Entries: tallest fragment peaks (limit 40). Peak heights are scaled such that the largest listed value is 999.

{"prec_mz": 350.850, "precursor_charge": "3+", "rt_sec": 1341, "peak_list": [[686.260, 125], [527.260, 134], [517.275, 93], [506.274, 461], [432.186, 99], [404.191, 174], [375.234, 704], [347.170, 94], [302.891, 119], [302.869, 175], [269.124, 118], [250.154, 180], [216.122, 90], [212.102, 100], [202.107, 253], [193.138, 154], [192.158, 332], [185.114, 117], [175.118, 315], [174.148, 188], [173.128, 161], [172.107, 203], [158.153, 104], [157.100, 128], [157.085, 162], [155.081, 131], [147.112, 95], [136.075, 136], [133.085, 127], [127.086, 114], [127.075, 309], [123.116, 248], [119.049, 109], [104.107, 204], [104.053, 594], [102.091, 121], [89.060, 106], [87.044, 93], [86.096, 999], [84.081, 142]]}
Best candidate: GPGYGIMSIR, probability 99%
Mods: none; Formula: C46H75N13O13S; Theoretical neutral mass: 1049.5328 Da; Intensity explained: 48%; Bonds covered: 6 of 9; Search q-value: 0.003; Protein match: 2-oxoisovalerate dehydrogenase subunit alpha (Bckdha, Q3U3J1); Taxon: Mus musculus; Measured neutral mass: 1049.528 Da; Order not fixed by the main ion series: G1-P2, Y4-G5, S8-I9
Identified fragments: y1 = 175.118 | y3 = 375.234 | y4 = 506.274 | b2 = 155.081 | b3 = 212.102 | b5 = 432.186 | b6-H2O = 527.260 | a2 = 127.086 | a5 = 404.191 | imm. L/I = 86.096 | imm. M = 104.053 | imm. Y = 136.075

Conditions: The sample under study is from Mus musculus. The sample: genotype: wild type; treatment: anti-DBT antibody pull-down. Digestion protease: trypsin. Mass spectrometer Q Exactive, fragmentation HCD.